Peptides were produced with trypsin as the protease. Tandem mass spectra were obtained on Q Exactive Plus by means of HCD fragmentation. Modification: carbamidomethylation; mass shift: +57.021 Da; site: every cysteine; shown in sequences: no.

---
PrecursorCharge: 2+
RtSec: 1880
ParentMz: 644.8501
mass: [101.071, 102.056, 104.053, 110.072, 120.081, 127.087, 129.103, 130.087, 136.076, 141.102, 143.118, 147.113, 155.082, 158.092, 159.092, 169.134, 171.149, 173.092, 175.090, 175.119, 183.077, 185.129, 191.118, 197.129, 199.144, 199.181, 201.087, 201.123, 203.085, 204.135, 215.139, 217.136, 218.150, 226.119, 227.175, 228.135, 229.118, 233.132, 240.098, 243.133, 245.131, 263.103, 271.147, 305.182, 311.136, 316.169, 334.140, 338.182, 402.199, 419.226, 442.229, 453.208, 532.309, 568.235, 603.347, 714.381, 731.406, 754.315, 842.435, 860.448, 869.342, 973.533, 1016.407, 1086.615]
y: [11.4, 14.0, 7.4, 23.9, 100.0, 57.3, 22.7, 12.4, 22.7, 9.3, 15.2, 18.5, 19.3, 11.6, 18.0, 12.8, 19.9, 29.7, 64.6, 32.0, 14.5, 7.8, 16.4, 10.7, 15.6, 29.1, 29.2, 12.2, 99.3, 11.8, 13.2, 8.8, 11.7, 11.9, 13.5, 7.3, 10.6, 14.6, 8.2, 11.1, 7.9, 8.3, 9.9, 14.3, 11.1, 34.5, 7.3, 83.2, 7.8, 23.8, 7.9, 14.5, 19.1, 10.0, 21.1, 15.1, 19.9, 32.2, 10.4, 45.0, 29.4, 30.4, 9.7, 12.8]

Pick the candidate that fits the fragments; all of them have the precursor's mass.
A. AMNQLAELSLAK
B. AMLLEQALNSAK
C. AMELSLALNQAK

B, peptide AMLLEQALNSAK. b and y ion matches: 4 for A, 12 for B and 4 for C.

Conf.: 0.99
Peak identities: 101.07 Imm-Q, 102.06 Imm-E, 104.05 Imm-M, 129.10 y1-H2O, 130.09 y1-NH3, 147.11 y1, 175.09 a2, 201.12 y2-NH3, 203.09 b2, 218.15 y2, 305.18 y3, 316.17 b3, 402.20 y4-NH3, 419.23 y4, 442.23 LEQA internal, 532.31 y5, 603.35 y6, 714.38 y7-NH3, 731.41 y7, 842.44 y8-H2O, 860.45 y8, 973.53 y9, 1086.62 y10